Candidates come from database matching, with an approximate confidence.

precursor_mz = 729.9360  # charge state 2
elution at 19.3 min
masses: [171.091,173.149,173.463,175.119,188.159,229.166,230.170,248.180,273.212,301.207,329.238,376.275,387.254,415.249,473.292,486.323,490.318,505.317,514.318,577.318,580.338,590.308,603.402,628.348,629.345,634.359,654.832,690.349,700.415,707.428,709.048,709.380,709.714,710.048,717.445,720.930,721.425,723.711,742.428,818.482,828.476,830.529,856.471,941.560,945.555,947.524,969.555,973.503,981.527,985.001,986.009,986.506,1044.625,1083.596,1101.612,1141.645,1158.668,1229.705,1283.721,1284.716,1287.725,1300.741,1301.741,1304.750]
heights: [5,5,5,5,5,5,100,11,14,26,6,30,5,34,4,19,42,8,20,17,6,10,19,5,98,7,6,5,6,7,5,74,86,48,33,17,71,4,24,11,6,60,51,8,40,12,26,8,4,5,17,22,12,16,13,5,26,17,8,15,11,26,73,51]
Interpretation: (tmt)-ANVDLNINK(tmt), probability 99%
Mods: a TMT 6/10/11-plex tag on the N-terminus and a TMT 6/10/11-plex tag on K9 | Chemical formula: C58[13C]8H113N15[15N]2O19 | Monoisotopic mass: 1457.8608 Da | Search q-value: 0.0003 | Protein match: isopentenyl-diphosphate Delta-isomerase (CTHT_0033420, G0S5S2) | Organism: Chaetomium thermophilum | Measured neutral mass: 1457.857 Da
Annotated peaks: 376.275 [y1] | 490.318 [y2] | 603.402 [y3] | 717.445 [y4] | 830.529 [y5] | 945.555 [y6] | 1044.625 [y7] | 1158.668 [y8] | 301.207 [b1] | 415.249 [b2] | 514.318 [b3] | 629.345 [b4] | 742.428 [b5] | 856.471 [b6] | 969.555 [b7] | 1083.596 [b8] | 473.292 [y2-NH3] | 700.415 [y4-NH3] | 1141.645 [y8-NH3] | 273.212 [a1] | 387.254 [a2] | 486.323 [a3] | 828.476 [a6] | 941.560 [a7] | 720.930 [prec-H2O 2+] | 721.425 [prec-NH3 2+] | 230.170 [whole tag]

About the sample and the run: This sample is of Thermochaetoides thermophila origin. Recorded for this sample: strain: CGMCC 3.17990; material: mycelium; medium: CCM medium; time: 3 days growth; temperature: 30, 50 and 55 °C mixed in one TMT set; fraction: 8. The sample was digested using trypsin. Fragmentation was carried out by HCD, with Q Exactive Plus as the instrument.